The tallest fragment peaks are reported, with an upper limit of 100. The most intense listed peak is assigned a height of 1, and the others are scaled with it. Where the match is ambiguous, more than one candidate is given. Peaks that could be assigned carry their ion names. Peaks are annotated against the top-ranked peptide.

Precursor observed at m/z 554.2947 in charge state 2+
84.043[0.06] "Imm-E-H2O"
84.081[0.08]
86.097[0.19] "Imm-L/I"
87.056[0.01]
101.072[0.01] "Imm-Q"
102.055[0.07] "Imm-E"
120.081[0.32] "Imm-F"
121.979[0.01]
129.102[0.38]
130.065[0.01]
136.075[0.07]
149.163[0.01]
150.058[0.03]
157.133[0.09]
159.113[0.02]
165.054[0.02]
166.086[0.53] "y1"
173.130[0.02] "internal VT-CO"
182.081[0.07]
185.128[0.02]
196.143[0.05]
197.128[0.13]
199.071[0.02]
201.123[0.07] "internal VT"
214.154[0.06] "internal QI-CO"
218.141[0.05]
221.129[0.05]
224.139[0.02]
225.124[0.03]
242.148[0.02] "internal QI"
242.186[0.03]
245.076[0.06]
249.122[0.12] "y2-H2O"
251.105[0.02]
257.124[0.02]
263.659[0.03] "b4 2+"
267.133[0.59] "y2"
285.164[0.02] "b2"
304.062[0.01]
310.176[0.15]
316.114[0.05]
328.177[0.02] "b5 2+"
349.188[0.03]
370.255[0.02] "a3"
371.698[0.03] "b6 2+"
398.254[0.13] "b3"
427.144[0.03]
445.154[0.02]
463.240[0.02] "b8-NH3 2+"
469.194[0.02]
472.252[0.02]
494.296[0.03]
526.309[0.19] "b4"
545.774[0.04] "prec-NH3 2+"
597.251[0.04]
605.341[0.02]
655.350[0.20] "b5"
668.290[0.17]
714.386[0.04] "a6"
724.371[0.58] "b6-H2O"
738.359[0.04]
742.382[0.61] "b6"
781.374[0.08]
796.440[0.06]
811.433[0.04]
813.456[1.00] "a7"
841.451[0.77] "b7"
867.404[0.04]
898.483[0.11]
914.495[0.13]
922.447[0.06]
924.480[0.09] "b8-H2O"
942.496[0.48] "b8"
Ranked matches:
* RQIQESVTF - 0.99
Monoisotopic mass: 1106.5720 Da | Mass error: +2.5 ppm | Explained intensity: 72% | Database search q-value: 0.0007 | Measured neutral mass: 1106.575 Da

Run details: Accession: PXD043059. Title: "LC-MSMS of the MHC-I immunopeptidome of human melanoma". The biological material was derived from Homo sapiens. Experimental condition: extract: MHC class I immunoprecipitated peptides. The peptides went into the measurement without being digested by a protease. The spectra were recorded on orbitrap.